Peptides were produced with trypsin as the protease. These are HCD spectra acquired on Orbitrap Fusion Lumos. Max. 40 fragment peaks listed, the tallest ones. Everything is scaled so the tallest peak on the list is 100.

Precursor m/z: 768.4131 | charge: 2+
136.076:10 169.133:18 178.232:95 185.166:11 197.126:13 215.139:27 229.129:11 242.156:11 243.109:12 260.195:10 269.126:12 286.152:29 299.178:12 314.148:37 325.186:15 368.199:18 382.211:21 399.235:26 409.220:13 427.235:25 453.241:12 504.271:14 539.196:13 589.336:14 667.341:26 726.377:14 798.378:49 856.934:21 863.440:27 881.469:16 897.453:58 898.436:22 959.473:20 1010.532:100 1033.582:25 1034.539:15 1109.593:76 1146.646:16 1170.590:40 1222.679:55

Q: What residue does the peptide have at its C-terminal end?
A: K, that is, lysine.

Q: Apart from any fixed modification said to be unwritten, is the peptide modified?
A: No, none to report.

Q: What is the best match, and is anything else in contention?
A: GAGGALVLVMYDELK
Posterior probability: 0.99

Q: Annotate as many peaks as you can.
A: 136.076 is imm Y, 243.109 is b4, 260.195 is y2, 286.152 is a5, 314.148 is b5, 409.220 is b6-H2O, 427.235 is b6, 504.271 is y4, 667.341 is y5, 798.378 is y6, 897.453 is y7, 1010.532 is y8, 1109.593 is y9, 1222.679 is y10

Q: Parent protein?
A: Uncharacterized protein (I4F81_011311, A0ACC3CG33, Pyropia yezoensis), residues 347 to 361.

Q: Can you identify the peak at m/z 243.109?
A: Assignment for m/z 243.109: b4, i.e. the first 4 residues (GAGG), charge 1+.

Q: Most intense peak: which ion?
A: The m/z 1010.532 peak is y8, meaning the last 8 residues (LVMYDELK), charge 1+.

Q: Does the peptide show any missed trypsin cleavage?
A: None present.